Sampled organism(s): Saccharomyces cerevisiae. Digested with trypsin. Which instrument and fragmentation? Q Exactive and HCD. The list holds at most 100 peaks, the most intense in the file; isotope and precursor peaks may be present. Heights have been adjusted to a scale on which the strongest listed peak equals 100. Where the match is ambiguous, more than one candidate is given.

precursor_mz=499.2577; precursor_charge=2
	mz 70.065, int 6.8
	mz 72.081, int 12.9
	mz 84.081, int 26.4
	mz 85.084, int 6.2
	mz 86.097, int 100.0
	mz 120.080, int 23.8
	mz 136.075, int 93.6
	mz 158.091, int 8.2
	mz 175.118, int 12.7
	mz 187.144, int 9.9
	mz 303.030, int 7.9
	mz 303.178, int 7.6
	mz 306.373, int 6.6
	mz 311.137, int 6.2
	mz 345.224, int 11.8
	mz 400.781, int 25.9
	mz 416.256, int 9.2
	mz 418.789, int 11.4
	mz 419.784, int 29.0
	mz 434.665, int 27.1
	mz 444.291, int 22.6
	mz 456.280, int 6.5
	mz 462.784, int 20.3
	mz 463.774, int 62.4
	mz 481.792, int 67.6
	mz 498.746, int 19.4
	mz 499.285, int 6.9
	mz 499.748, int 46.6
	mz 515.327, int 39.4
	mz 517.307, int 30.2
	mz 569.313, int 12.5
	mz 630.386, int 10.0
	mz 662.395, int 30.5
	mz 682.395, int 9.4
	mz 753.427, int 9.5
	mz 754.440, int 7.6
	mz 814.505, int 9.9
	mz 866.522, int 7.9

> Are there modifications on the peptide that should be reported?
None.

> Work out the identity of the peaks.
y1 175.118; y3 345.224; y4 444.291; y5 515.327; y6 662.395; y1-NH3 158.091; YF internal 311.137; imm V 72.081; imm L/I 86.097; imm F 120.080; imm Y 136.075

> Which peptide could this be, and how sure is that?
GDYFAVGLR - 99%

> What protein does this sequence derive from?
Protein MAK11 (MAK11, P20484), residues 206 to 214.